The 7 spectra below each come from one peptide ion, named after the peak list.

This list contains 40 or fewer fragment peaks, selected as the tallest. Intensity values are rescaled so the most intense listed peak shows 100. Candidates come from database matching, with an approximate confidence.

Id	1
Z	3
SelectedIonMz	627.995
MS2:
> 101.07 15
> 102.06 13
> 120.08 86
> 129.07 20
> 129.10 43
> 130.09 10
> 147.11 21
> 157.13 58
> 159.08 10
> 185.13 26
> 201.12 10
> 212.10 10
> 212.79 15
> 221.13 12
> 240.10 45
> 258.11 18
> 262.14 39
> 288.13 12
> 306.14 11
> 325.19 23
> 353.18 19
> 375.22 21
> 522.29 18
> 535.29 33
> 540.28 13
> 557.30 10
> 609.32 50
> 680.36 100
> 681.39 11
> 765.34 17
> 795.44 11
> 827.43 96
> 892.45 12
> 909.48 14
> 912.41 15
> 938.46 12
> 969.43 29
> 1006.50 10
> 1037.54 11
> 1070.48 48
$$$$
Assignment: EQIKSLNNQFASFIDK
Confidence: 0.99
Chemical formula: C84H132N22O27; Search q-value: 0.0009; Neutral mass: 1880.963 Da
Assignments:
101.07 immonium Q
102.06 a1
120.08 immonium F
129.10 y1-18
130.09 y1-17
147.11 y1
159.08 internal AS
201.12 internal SL
240.10 b2-18
258.11 b2
262.14 y2
288.13 internal FAS-18
306.14 internal FAS
353.18 b3-18
375.22 y3
522.29 y4
609.32 y5
680.36 y6
681.39 b6-18
795.44 b7-18
827.43 y7
909.48 b8-18
938.46 y8-17
1037.54 b9-18

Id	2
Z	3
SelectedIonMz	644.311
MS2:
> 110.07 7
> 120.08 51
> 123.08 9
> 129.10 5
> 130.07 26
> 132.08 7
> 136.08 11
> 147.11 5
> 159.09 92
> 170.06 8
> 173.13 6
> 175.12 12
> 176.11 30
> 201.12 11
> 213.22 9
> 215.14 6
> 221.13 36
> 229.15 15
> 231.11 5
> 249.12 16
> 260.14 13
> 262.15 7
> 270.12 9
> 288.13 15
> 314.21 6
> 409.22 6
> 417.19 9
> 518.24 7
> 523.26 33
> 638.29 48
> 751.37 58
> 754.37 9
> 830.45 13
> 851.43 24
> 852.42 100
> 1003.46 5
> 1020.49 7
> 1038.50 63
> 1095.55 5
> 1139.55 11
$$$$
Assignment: M[Oxidation]GFFLHSPFPSSEIYR
Confidence: 0.90
Chemical formula: C91H127N21O24S; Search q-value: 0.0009; Neutral mass: 1929.911 Da
Assignments:
110.07 immonium H
120.08 immonium F
136.08 immonium Y
175.12 y1
288.13 b3-64
754.37 y6
851.43 y7
1095.55 y9

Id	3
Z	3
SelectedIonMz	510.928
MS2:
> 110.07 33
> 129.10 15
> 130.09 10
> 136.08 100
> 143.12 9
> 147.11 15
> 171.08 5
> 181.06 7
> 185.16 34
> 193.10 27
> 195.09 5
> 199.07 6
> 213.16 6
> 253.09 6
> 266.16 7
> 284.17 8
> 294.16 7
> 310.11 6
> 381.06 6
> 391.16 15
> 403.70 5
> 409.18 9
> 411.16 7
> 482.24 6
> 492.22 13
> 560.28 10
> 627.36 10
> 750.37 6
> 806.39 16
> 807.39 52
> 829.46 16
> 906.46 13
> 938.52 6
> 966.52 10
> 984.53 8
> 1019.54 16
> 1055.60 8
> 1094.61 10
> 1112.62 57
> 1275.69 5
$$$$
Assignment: [Gln->pyro-Glu]-QSGYGGQTKPIFHK
Confidence: 0.90
Chemical formula: C70H103N19O20; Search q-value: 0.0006; Neutral mass: 1529.762 Da
Assignments:
110.07 immonium H
129.10 y1-18
130.09 y1-17
136.08 immonium Y
147.11 y1
171.08 a2
181.06 b2-18
199.07 b2
266.16 y2-18
284.17 y2
1055.60 y9
1094.61 y10-18
1112.62 y10
1275.69 y11

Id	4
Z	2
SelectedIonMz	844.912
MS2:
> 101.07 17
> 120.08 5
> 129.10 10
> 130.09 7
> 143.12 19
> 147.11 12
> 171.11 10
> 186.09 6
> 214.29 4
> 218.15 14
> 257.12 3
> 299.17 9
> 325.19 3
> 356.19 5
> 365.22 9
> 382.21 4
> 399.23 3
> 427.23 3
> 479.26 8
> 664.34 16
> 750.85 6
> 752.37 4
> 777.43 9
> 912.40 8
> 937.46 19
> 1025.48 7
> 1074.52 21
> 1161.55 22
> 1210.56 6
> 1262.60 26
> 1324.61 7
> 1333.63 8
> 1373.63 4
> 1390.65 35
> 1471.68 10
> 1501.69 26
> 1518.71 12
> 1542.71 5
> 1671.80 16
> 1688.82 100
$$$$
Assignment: GIQGATSHC[Carbamidomethyl]LGQNFAK
Confidence: 0.99
Chemical formula: C71H113N23O23S; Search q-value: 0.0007; Neutral mass: 1687.809 Da
Assignments:
101.07 immonium Q
120.08 immonium F
129.10 y1-18
130.09 y1-17
143.12 a2
147.11 y1
171.11 b2
186.09 internal QG
218.15 y2
257.12 internal QGA
299.17 b3
356.19 b4
365.22 y3
399.23 a5
427.23 b5
479.26 y4
664.34 y6
750.85 y14-18^2+
752.37 b8
777.43 y7
912.40 b9
937.46 y8
1025.48 b10
1074.52 y9
1161.55 y10
1210.56 b12
1262.60 y11
1324.61 b13
1333.63 y12
1373.63 y13-17
1390.65 y13
1471.68 b14
1501.69 y14-17
1518.71 y14
1542.71 b15
1688.82 p

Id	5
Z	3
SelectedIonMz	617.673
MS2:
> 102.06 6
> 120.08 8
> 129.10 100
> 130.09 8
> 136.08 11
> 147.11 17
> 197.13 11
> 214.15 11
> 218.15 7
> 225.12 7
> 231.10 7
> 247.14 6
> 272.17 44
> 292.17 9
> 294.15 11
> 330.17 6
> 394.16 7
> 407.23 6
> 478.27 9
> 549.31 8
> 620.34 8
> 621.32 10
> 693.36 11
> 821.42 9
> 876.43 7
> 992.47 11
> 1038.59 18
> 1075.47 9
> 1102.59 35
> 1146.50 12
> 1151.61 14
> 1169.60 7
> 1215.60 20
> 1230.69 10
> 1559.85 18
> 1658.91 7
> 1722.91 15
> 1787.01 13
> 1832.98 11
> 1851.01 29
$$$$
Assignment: KYTEVKPALQAM[Oxidation]VSAAK
Confidence: 0.99
Chemical formula: C82H139N21O25S; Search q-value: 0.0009; Neutral mass: 1849.997 Da
Assignments:
102.06 immonium E
129.10 y1-18
130.09 y1-17
136.08 immonium Y
147.11 y1
218.15 y2
292.17 b2
330.17 internal TEV
394.16 internal YTE
621.32 b5
693.36 y7
821.42 y8
1038.59 y11-64
1102.59 y11
1230.69 y12
1559.85 y15
1658.91 y16-64
1722.91 y16
1851.01 p

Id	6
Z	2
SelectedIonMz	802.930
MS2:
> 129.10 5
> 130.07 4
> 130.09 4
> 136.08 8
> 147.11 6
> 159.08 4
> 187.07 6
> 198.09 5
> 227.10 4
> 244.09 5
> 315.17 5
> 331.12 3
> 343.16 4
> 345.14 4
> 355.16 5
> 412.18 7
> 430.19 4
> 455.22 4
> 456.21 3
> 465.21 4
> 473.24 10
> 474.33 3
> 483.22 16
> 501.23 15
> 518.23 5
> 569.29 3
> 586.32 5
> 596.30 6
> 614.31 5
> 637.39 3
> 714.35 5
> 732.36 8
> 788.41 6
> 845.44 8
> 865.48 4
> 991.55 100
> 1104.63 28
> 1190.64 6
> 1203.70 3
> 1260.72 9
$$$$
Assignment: ASGEGVIPQEYTLIK
Confidence: 0.99
Chemical formula: C72H117N17O24; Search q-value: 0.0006; Neutral mass: 1603.845 Da
Assignments:
129.10 y1-18
130.09 y1-17
136.08 immonium Y
147.11 y1
159.08 b2
187.07 internal GE
198.09 b3-18
244.09 internal GEG
331.12 internal SGEG
343.16 internal GEGV
345.14 b4
355.16 internal PQE
473.24 a6
474.33 y4
483.22 b6-18
501.23 b6
518.23 internal PQEY
586.32 a7
596.30 b7-18
614.31 b7
637.39 y5
732.36 internal PQEYTL
991.55 y8
1104.63 y9
1203.70 y10
1260.72 y11

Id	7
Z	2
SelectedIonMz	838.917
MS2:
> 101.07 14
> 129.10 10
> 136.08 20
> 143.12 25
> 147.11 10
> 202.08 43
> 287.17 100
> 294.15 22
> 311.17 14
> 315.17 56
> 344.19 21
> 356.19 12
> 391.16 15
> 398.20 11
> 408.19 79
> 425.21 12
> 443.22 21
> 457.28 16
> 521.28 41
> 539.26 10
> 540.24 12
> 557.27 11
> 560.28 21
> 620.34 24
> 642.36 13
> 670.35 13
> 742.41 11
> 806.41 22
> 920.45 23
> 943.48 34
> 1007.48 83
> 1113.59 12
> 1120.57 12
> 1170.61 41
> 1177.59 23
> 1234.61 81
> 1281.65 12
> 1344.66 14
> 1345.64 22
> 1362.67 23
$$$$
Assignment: SGGIQGGISNGEVINM[Oxidation]K
Confidence: 0.99
Chemical formula: C68H117N21O26S; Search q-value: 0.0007; Neutral mass: 1675.819 Da
Assignments:
101.07 immonium Q
129.10 y1-18
147.11 y1
202.08 b3
287.17 a4
294.15 y2
315.17 b4
344.19 y3-64
356.19 internal GGIQ
391.16 y3-17
408.19 y3
425.21 b5-18
443.22 b5
457.28 y4-64
521.28 y4
539.26 b7-18
540.24 b7-17
557.27 b7
620.34 y5
642.36 a8
670.35 b8
742.41 y7-64
806.41 y7
920.45 y8
943.48 y9-64
1007.48 y9
1113.59 y11-64
1120.57 y10
1170.61 y12-64
1177.59 y11
1234.61 y12
1344.66 y13-18
1345.64 y13-17
1362.67 y13

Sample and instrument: Origin (species): Nicotiana benthamiana. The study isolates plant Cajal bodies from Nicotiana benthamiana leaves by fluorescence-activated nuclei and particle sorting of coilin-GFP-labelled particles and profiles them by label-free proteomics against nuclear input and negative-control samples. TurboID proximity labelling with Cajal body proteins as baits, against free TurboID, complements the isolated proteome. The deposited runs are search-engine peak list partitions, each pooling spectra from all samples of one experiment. Proteolytic enzyme: trypsin. Note that fragments of known charge are reported as if singly charged.